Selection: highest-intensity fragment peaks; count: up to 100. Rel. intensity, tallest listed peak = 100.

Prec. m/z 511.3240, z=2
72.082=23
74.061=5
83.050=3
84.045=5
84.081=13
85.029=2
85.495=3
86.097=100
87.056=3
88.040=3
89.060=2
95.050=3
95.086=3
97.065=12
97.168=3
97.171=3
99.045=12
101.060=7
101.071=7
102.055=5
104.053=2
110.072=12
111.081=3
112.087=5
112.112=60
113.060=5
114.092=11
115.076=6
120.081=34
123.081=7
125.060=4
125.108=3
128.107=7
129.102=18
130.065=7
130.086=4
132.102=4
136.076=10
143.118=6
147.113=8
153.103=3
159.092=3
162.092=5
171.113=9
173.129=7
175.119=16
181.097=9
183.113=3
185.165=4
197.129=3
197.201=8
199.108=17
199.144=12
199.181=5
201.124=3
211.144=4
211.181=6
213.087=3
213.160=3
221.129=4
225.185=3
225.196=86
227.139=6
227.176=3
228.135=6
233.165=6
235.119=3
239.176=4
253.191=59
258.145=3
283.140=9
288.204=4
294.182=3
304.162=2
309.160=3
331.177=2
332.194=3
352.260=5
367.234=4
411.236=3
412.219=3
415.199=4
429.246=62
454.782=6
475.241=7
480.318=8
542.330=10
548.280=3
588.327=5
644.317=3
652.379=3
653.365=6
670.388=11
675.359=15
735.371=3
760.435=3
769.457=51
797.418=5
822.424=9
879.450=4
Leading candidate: [Delta:H(2)C(2)]-ILVQIPGQK
Assignment confidence: 0.80
What each peak is: 147.11 [y1] | 332.19 [y3] | 429.25 [y4] | 542.33 [y5] | 670.39 [y6] | 769.46 [y7] | 253.19 [b2] | 352.26 [b3] | 480.32 [b4] | 129.10 [y1-H2O] | 130.09 [y1-NH3] | 258.15 [y2-NH3] | 411.24 [y4-H2O] | 412.22 [y4-NH3] | 653.37 [y6-NH3] | 112.11 [a1] | 225.20 [a2] | 185.17 [internal-LV-CO] | 211.14 [internal-IP] | 213.16 [internal-LV] | 228.14 [internal-VQ] | 283.14 [internal-PGQ] | 72.08 [immonium V] | 84.05 [immonium Q-NH3] | 84.08 [immonium K-NH3] | 86.10 [immonium L/I] | 101.07 [immonium Q]

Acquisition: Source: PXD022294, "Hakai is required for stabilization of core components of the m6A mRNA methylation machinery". The material is from Drosophila melanogaster. Recorded for this sample: strain: S2R+; material: cells; genotype: control knockdown (lacZ dsRNA). The protease used was trypsin. These are HCD spectra acquired on Q Exactive Plus.